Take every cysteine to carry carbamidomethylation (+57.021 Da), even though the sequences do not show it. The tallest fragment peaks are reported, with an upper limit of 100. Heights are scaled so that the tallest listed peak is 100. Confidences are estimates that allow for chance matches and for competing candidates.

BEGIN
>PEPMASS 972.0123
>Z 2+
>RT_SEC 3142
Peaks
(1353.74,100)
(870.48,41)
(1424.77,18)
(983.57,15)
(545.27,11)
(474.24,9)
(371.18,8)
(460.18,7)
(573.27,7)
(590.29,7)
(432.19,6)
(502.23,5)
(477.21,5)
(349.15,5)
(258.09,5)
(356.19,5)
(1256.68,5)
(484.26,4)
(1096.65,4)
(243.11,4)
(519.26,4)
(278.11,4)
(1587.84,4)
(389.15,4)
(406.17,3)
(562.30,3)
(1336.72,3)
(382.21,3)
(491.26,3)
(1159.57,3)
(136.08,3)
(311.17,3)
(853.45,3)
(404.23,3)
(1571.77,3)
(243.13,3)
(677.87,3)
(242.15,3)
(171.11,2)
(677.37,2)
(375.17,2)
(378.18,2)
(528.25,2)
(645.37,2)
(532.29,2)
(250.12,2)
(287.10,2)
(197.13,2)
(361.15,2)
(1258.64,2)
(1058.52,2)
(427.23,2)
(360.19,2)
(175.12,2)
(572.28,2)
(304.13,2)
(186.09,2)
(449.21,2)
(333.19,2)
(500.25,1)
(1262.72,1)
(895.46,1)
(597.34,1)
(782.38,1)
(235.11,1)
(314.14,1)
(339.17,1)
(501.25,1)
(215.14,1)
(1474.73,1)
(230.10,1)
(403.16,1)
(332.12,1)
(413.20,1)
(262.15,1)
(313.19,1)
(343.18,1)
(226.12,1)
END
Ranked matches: {"LGANYAPCILPQLQAASR": "99%"}
Formula: C85H139N25O25S
Precursor mass error: +0.3 ppm
Protein: Branched-chain-amino-acid aminotransferase (FUG_LOCUS187972, A0A2H3FCL3)
Taxon: Gibberella zeae
Neutral mass: 1942.010 Da
Residues whose order the peaks leave open: L1-G2, P11-Q12
Peaks accounted for:
136.08 immonium Y
171.11 b2
175.12 y1
186.09 int AN
226.12 int PQ
230.10 int PC-28
235.11 int YA
242.15 b3
243.11 int GAN
250.12 int NY-28
258.09 int PC
262.15 y2
278.11 int NY
313.19 int LQA
333.19 y3
339.17 b4-17
349.15 int ANY
356.19 b4
371.18 int PCI
404.23 y4
406.17 int GANY
484.26 int PCIL
491.26 a5
501.25 b5-18
502.23 b5-17
519.26 b5
532.29 y5
562.30 a6
572.28 b6-18
573.27 b6-17
590.29 b6
645.37 y6
677.37 y12^2
677.87 y12^2 13C
853.45 y8-17
870.48 y8
983.57 y9
1096.65 y10
1256.68 y11
1336.72 y12-17
1353.74 y12
1424.77 y13
1587.84 y14

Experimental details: The sample was sourced from Fusarium graminearum. Sample conditions: extract: stress granule-enriched fraction. Cleavage enzyme: trypsin. Mass spectrometer used: Q Exactive.